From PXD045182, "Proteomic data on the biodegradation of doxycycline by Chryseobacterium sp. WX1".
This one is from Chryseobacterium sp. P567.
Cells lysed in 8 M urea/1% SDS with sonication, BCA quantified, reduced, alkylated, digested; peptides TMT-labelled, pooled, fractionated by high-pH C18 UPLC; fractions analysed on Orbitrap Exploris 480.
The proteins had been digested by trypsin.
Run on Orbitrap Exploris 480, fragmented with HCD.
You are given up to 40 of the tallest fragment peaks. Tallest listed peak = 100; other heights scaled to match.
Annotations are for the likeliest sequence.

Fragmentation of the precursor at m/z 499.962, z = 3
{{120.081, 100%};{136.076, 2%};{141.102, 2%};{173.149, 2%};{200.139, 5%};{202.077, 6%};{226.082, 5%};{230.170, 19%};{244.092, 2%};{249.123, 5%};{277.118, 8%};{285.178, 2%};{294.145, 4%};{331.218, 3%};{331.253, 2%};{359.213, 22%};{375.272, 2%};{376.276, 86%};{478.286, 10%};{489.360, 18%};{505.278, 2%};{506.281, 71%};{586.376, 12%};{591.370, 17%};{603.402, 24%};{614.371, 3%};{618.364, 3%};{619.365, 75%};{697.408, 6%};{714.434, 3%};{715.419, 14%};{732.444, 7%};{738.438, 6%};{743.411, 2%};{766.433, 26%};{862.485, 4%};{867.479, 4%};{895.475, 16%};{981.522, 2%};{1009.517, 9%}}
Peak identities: y1 +K(+229.16) = 376.28, y2 +I = 489.36, y3 +N = 603.40, y4 +E = 732.44, b1 +(+229.16)-E = 359.21, b2 +F = 506.28, b3 +I = 619.37, b4 +F = 766.43, b5 +E = 895.48, b6 +N = 1009.52, y3-NH3 = 586.38, y4-H2O = 714.43, y4-NH3 = 715.42, y5-NH3 = 862.49, a1 = 331.22, a2 = 478.29, a3 = 591.37, a4 = 738.44, a5 = 867.48, a6 = 981.52, internal EN-H2O = 226.08, internal EN = 244.09, internal FE-CO = 249.12, internal FE = 277.12, immonium F = 120.08, whole tag = 230.17
Peptide call: (+229.16)-EFIFENIK(+229.16)
Probability: 0.99
Modifications: a TMT 6/10/11-plex tag on the N-terminus and a TMT 6/10/11-plex tag on K8 | Molecular formula: C66[13C]8H114N12[15N]2O18 | Bonds covered: 7 of 7 | Neutral mass: 1496.864 Da | Specificity: one end was not made by the enzyme | Order not shown by the fragments: none